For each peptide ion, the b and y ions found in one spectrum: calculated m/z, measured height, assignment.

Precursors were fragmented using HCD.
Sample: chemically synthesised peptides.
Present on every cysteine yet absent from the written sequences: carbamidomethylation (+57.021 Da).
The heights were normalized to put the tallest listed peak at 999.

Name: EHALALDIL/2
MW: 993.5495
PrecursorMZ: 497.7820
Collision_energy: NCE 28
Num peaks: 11
132.102 320 y1
245.186 120 y2
267.109 60 b2
318.179 10 b6 2+
338.146 110 b3
375.693 40 b7 2+
451.230 90 b4
522.267 210 b5
635.351 150 b6
750.378 999 b7
863.462 200 b8

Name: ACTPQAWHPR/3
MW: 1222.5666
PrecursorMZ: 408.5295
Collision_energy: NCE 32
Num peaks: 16
175.119 250 y1
205.119 60 y3 2+
232.075 270 b2
272.172 839 y2
298.159 120 y4 2+
333.123 20 b3
333.677 30 y5 2+
397.706 60 y6 2+
409.231 519 y3
446.233 689 y7 2+
496.757 70 y8 2+
558.234 10 b5
595.310 490 y4
666.347 999 y5
794.406 549 y6
891.458 250 y7

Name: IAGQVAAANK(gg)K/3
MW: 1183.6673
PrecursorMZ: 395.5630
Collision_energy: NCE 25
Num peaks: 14
147.113 50 y1
185.128 310 b2
370.208 410 b4
389.251 180 y2
469.277 470 b5
472.270 60 y8 2+
500.780 70 y9 2+
503.294 290 y3
540.314 170 b6
574.331 629 y4
611.351 60 b7
645.368 999 y5
716.405 729 y6
815.473 280 y7

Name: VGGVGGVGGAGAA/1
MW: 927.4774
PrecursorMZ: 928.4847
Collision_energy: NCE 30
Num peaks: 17
157.097 90 b2
214.119 400 b3
218.114 120 y3
289.151 150 y4
313.187 350 b4
346.172 220 y5
370.208 789 b5
403.194 679 y6
427.230 999 b6
502.262 370 y7
526.298 579 b7
559.283 440 y8
583.320 290 b8
616.305 719 y9
711.378 470 b10
772.395 450 y11
839.437 300 b12

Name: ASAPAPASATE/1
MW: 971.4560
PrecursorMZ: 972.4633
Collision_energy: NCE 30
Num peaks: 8
249.108 70 y2
327.166 270 b4
398.203 150 b5
495.256 100 b6
566.293 70 b7
575.267 999 y6
743.357 400 y8
814.394 130 y9